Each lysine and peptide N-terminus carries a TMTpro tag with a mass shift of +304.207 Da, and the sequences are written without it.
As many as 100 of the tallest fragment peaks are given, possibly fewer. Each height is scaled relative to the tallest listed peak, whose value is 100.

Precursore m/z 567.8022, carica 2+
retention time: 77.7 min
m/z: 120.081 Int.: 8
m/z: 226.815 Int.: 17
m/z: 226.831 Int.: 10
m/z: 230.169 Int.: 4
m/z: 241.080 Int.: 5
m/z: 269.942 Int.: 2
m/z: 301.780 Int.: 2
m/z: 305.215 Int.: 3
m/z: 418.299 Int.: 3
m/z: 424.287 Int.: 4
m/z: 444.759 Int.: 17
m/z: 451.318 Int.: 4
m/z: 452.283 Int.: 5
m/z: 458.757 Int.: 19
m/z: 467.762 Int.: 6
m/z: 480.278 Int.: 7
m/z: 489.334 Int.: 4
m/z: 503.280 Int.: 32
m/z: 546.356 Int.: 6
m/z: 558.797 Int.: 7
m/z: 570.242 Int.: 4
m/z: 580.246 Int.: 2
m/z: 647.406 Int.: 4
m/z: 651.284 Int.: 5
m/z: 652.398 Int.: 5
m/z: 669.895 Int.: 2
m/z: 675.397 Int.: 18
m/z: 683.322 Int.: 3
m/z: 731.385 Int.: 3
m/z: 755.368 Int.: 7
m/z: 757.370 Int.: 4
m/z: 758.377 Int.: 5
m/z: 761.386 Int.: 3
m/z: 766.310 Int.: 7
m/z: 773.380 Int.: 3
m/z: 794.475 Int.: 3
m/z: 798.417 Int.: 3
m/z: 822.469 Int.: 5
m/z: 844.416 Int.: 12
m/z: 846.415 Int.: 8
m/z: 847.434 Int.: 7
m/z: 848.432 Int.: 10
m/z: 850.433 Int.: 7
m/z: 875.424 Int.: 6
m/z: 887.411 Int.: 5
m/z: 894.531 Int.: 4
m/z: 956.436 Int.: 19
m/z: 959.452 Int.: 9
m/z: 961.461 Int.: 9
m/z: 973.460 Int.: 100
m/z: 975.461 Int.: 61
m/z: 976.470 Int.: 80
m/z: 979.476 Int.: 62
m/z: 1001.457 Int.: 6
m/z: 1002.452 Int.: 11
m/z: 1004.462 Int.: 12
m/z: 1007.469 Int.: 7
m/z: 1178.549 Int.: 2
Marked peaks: {"120.081": "F immonium", "241.080": "y2", "305.215": "whole tag", "424.287": "a1", "452.283": "b1", "558.797": "parent-H2O^2+", "570.242": "y5", "652.398": "b3", "683.322": "y6", "894.531": "b5"}
Possible identities:
1. FISIEAE and a sodium ion in place of a proton (+21.982 Da), position not fixed by the fragments, less likely, 30%
Precursor neutral mass: 1133.590 Da

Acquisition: The protein sample was treated with trypsin for digestion. The measurements were made on Orbitrap Fusion Lumos.